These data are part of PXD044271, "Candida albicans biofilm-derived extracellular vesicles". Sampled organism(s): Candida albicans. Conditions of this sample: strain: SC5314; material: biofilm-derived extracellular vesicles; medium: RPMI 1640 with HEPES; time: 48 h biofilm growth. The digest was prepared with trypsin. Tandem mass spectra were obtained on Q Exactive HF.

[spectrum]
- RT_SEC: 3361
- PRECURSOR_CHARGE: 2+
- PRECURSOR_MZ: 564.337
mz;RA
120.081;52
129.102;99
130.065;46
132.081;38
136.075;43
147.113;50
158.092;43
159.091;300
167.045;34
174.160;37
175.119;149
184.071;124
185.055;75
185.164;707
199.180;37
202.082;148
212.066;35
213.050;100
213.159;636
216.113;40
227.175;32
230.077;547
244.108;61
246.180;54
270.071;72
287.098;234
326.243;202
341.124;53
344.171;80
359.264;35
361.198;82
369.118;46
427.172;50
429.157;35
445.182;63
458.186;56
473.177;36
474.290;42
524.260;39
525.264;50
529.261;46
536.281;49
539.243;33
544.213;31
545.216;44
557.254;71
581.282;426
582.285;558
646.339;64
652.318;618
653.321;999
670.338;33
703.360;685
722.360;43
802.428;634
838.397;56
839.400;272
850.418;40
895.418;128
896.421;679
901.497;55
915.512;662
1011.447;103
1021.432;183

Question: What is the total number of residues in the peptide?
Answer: 11 amino acid residues.

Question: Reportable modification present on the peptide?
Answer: No reportable modification.

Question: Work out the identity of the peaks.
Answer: {"y1": 147.113, "y2": 246.180, "y3": 359.264, "y4": 474.290, "y6": 646.339, "y7": 703.360, "y8": 802.428, "y9": 915.512, "b2": 213.159, "b3": 326.243, "y1-H2O": 129.102, "a2": 185.164}

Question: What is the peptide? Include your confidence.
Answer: VIIVGGDDLVK (secure, 99%)
Likely also present: NDGWAGYWR [z=2] - y1 175.119, b2 230.077, b3 287.098, y2 361.198, b4 473.177, y3 524.260, b5 544.213, y4 581.282, y5 652.318, y6 838.397, y7 895.418